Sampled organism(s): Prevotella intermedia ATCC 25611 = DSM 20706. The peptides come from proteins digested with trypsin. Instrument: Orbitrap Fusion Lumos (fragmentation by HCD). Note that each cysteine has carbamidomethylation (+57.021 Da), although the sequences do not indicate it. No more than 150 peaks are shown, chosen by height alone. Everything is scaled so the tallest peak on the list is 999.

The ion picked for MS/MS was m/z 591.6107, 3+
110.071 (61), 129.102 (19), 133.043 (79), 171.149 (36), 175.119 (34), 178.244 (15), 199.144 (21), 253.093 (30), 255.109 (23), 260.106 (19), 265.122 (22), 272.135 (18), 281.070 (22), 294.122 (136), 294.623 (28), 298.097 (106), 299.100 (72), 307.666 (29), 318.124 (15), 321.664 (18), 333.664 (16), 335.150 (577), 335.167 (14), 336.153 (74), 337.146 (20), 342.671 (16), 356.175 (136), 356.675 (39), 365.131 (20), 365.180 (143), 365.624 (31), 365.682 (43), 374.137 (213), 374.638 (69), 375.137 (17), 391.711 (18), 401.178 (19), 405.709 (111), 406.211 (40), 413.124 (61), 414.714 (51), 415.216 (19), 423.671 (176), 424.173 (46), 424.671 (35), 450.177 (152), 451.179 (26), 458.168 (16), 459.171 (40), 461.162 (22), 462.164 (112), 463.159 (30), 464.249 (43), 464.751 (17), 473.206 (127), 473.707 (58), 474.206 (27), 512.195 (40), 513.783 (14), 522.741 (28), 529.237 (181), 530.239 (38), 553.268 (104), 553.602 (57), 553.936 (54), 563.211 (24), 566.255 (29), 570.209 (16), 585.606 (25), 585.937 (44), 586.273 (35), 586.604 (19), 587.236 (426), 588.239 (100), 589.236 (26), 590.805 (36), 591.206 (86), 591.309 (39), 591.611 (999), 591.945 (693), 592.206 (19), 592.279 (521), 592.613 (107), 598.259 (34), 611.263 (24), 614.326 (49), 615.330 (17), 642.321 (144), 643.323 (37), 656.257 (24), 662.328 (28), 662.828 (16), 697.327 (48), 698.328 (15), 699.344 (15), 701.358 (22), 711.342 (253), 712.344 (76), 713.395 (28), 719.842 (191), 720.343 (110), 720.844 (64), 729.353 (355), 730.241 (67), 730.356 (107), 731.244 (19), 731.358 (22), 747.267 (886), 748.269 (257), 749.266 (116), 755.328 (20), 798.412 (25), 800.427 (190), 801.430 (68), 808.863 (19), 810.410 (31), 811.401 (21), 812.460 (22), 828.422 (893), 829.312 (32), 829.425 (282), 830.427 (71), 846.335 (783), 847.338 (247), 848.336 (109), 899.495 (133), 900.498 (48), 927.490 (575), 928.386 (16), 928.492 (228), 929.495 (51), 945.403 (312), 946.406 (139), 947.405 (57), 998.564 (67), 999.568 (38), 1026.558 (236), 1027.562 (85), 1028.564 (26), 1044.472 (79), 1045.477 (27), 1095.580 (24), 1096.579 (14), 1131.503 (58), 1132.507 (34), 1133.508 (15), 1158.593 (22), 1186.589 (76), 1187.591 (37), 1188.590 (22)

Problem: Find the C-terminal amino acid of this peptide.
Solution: Arginine (R).

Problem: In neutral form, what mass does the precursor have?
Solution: The value is 1771.810 Da, the product of (m/z − 1.00728) and 3.

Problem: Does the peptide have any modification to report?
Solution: None.

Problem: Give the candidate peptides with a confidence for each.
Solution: DREQISVVVCHDCR, secure

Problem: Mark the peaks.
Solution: 591.611 p^3, 828.422 b7, 747.267 y5, 846.335 y6, 591.945 p^3+i, 335.150 y2, 927.490 b8, 592.279 p^3+2i, 587.236 y4, 729.353 b6, 945.403 y7, 829.425 b7+i, 748.269 y5+i, 711.342 b6-18, 847.338 y6+i, 1026.558 b9, 928.492 b8+i, 374.137 y5^2, 719.842 b12^2, 800.427 a7, 529.237 b4, 423.671 y6^2, 450.177 y3, 642.321 b5, 365.180 b6^2, 946.406 y7+i, 294.122 y4^2, 356.175 b6-18^2, 899.495 a8, 473.206 y7^2, 749.266 y5+2i, 405.709 b7-18^2, 720.343 b12^2+i, 848.336 y6+2i, 592.613 p^3+3i, 730.356 b6+i, 298.097 CH internal, 553.268 y13^3, 588.239 y4+i, 1027.562 b9+i, 133.043 immonium C(cam), 1044.472 y8, 1186.589 b10, 712.344 b6-18+i, 336.153 y2+i, 830.427 b7+2i, 374.638 y5^2+i, 801.430 a7+i, 730.241 y5-17, 998.564 a9, 720.844 b12^2+2i, 413.124 CHD internal, 110.071 immonium H, 1131.503 y9, 473.707 y7^2+i, 947.405 y7+2i, 553.602 y13^3+i, 553.936 y13^3+2i, 929.495 b8+2i, 414.714 b7^2, 614.326 a5, 900.498 a8+i, 424.173 y6^2+i, 585.937 p-17^3, 464.249 b8^2, 365.682 b6^2+i, 406.211 b7-18^2+i, 512.195 VCHD internal, 356.675 b6-18^2+i, 999.568 a9+i, 530.239 b4+i, 643.323 b5+i, 1187.591 b10+i, 171.149 VV-28 internal, 586.273 p-17^3+i, 424.671 y6^2+2i, 175.119 y1, 1132.507 y9+i, 829.312 y6-17, 810.410 b7-18, 365.624 y5-17^2, 253.093 HD internal, 566.255 y9^2, 294.623 y4^2+i, 662.328 b11^2, 522.741 y8^2, 1045.477 y8+i, 474.206 y7^2+2i, 451.179 y3+i, 1028.564 b9+2i, 585.606 p-18^3, 255.109 b2-17, 1158.593 a10, 265.122 b4^2, 701.358 a6, 731.358 b6+2i, 1188.590 b10+2i, 199.144 VV internal, 811.401 b7-17, 365.131 y5-18^2, 260.106 VC internal, 586.604 p-17^3+2i, 415.216 b7^2+i, 401.178 b3, 731.244 y5-17+i, 321.664 b5^2, 272.135 b2, 615.330 a5+i, 464.751 b8^2+i, 375.137 y5^2+2i, 662.828 b11^2+i, 570.209 y4-17, 318.124 y2-17, 1133.508 y9+2i, 513.783 b9^2